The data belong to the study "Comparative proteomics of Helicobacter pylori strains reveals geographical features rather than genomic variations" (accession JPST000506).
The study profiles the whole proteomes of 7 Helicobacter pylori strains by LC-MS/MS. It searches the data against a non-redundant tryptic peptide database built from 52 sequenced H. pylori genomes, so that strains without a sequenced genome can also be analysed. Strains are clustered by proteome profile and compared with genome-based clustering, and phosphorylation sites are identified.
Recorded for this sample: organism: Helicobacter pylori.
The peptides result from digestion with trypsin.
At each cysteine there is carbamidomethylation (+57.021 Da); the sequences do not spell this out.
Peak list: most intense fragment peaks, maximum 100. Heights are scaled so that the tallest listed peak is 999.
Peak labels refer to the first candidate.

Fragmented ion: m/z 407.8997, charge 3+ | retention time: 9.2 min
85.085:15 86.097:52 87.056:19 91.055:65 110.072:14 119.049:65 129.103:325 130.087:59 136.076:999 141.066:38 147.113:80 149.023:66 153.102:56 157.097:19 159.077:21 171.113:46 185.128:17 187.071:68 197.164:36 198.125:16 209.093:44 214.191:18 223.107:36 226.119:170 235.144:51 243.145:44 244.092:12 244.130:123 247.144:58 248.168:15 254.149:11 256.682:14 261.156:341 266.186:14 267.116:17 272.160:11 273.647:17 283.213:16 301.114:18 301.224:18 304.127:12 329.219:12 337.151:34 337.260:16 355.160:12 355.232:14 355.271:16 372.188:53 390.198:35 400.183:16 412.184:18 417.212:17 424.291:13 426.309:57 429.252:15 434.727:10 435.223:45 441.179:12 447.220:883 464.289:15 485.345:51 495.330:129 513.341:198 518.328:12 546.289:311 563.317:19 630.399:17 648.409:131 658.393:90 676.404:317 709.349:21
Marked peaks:
ion	m/z
Imm-Y	136.076
y4	447.220
y2	261.156
y1-H2O	129.103
b6	676.404
y5	546.289
b5	513.341
a6	648.409
b5-H2O	495.330
y2-NH3	244.130
b6-H2O	658.393
y1	147.113
int(GE)	187.071
y1-NH3	130.087
b4	426.309
y3-H2O	372.188
Imm-L/I	86.097
a5	485.345
int(IASY)	435.223
y2-H2O	243.145
int(AS-H2O)	141.066
y3	390.198
y6	709.349
int(AS)	159.077
Imm-N	87.056
int(VG)	157.097
a2	214.191
int(GEN)	301.114
y5++	273.647
int(IA)	185.128
b3	355.271
b3-H2O	337.260
int(VGEN)	400.183
b5-H2O++	248.168
int(EN)	244.092
int(IAS-H2O)	254.149
int(IAS)	272.160
Likeliest peptide: KIIASYVGENK
Conf.: almost certain
Other possibilities: n/a
Modified residues: none
Calculated monoisotopic mass: 1220.6765 Da
Explained intensity: 82%
Bonds covered: 8 of 10
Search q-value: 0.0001
Protein match: Succinyl-CoA:3-ketoacid coenzyme A transferase subunit A (scoA, P56006)
Protein positions: 72-82
Precursor neutral mass: 1220.677 Da